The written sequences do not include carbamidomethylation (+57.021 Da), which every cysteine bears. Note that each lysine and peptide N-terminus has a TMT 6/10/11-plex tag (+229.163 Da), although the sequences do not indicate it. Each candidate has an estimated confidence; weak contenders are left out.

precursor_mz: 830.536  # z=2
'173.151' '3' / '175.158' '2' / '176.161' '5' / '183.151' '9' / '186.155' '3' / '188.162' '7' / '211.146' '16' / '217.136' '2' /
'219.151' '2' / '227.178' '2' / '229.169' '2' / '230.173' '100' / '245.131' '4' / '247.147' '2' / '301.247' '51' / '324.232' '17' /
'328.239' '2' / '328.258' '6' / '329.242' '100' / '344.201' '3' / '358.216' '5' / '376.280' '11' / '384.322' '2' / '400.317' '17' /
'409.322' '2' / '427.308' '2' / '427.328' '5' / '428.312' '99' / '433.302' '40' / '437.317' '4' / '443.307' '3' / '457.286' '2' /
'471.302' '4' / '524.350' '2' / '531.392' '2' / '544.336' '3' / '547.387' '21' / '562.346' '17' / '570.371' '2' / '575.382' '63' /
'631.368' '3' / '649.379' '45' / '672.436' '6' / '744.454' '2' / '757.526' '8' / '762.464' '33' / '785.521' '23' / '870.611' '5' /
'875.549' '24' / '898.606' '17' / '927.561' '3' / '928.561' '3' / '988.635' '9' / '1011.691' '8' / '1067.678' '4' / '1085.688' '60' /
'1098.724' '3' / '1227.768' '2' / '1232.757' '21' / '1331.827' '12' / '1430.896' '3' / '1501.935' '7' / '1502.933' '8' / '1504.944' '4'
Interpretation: VVFPLLLSEGK (99%)
Modified residues: only the fixed ones
Theoretical neutral mass: 1659.0377 Da
Explained intensity: 92%
Taxon: Desulfitobacterium hafniense
Precursor neutral mass: 1659.057 Da
Stretches of unproven order: none
Fragment matches: 376.28 = y1; 433.30 = y2; 562.35 = y3; 649.38 = y4; 762.46 = y5; 875.55 = y6; 988.64 = y7; 1085.69 = y8; 1232.76 = y9; 1331.83 = y10; 329.24 = b1; 428.31 = b2; 575.38 = b3; 672.44 = b4; 785.52 = b5; 898.61 = b6; 1011.69 = b7; 1098.72 = b8; 1227.77 = b9; 544.34 = y3-H2O; 631.37 = y4-H2O; 744.45 = y5-H2O; 1067.68 = y8-H2O; 301.25 = a1; 400.32 = a2; 547.39 = a3; 757.53 = a5; 870.61 = a6; 183.15 = internal PL-CO; 211.15 = internal PL; 217.14 = internal FP-CO; 219.15 = internal VF-CO; 227.18 = internal LL; 245.13 = internal FP; 247.15 = internal VF; 324.23 = internal PLL; 344.20 = internal VFP; 358.22 = internal FPL; 437.32 = internal PLLL; 457.29 = internal VFPL; 471.30 = internal FPLL; 524.35 = internal PLLLS; 230.17 = whole tag

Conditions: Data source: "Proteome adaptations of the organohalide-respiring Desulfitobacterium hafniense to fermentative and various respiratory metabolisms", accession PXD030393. The biological material was derived from Desulfitobacterium hafniense DCB-2. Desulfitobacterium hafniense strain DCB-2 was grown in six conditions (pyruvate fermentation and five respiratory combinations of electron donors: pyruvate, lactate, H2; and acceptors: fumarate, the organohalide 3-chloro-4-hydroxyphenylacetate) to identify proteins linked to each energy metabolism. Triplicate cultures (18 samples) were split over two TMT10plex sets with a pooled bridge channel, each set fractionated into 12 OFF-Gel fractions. Sample details: strain: DCB-2; material: cells; extract: OFF-Gel peptide fraction; fraction: 07. The proteins were cleaved with trypsin. The spectra come from Orbitrap Fusion Lumos, and fragmentation was by HCD.